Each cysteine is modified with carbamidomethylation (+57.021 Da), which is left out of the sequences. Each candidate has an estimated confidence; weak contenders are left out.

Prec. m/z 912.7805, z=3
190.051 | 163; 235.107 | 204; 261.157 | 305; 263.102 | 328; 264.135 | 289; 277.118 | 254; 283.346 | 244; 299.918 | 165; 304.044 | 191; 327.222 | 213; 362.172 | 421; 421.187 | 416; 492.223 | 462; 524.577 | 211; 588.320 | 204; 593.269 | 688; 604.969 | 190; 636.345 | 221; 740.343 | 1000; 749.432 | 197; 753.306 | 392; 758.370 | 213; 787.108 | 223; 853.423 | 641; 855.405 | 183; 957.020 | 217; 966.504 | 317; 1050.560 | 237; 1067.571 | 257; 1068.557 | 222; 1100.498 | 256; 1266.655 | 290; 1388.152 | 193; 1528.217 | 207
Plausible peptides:
* FDVFEDFISPTTAAQTLLFTACNK - 0.99
PTMs: only the fixed ones | Theoretical neutral mass: 2735.3153 Da | Mass error: +1.6 ppm | Explained intensity: 61% | Backbone bonds with an ion: 13 of 23 | Source protein: Importin 7 (ipo7, A0A8C4EP22) | Location: 380-403 | Species: Dicentrarchus labrax
Fragment matches: y2 at 261.157 | y3 at 421.187 | y4 at 492.223 | y5 at 593.269 | y6 at 740.343 | y7 at 853.423 | y8 at 966.504 | y9 at 1067.571 | y11 at 1266.655 | b2 at 263.102 | b3 at 362.172 | b6 at 753.306 | b9 at 1100.498 | a2 at 235.107 | internal FE at 277.118

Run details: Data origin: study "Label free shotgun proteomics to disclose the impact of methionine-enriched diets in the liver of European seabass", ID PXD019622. The sample originates from Dicentrarchus labrax. Experimental condition: material: liver; time: 85 days of feeding. The peptides come from proteins digested with trypsin. The instrument used was Q Exactive.